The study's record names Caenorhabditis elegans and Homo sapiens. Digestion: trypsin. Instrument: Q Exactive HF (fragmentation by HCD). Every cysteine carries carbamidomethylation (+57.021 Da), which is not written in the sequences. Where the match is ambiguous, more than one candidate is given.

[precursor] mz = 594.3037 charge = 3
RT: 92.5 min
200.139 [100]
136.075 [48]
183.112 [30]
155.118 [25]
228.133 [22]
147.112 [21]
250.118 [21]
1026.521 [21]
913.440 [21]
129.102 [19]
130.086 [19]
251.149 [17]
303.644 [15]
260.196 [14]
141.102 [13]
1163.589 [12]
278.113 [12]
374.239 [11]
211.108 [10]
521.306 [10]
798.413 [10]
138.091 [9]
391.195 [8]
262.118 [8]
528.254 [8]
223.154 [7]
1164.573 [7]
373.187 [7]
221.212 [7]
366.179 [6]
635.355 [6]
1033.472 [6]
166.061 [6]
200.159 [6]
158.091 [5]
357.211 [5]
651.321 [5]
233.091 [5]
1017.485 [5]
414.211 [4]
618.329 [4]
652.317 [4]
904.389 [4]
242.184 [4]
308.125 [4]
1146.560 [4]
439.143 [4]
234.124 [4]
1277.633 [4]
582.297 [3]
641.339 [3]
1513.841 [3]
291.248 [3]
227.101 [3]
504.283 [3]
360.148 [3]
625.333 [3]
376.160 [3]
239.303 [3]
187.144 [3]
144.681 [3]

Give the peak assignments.
129.102 [y1-H2O], 130.086 [y1-NH3], 136.075 [immonium Y], 147.112 [y1], 200.139 [a2], 211.108 [b2-NH3], 223.154 [internal LH-CO], 228.133 [b2], 234.124 [internal NF-CO], 242.184 [y2-H2O], 250.118 [internal NY-CO], 251.149 [internal LH], 260.196 [y2], 262.118 [internal NF], 278.113 [internal NY], 357.211 [y3-NH3], 366.179 [internal HLD], 374.239 [y3], 376.160 [internal NFN], 391.195 [y6-NH3^2], 414.211 [internal YLH], 504.283 [y4-NH3], 521.306 [y4], 528.254 [internal NYLH], 582.297 [y9^2], 618.329 [b5], 635.355 [y5], 798.413 [y6], 913.440 [y7], 1026.521 [y8], 1146.560 [b9], 1163.589 [y9]

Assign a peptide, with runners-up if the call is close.
NLNYLHLDYNFNLK
Estimated confidence: very strong, 98%
Next best: nothing close

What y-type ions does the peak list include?
y1, y2, y3, y4, y5, y6, y7, y8 and y9.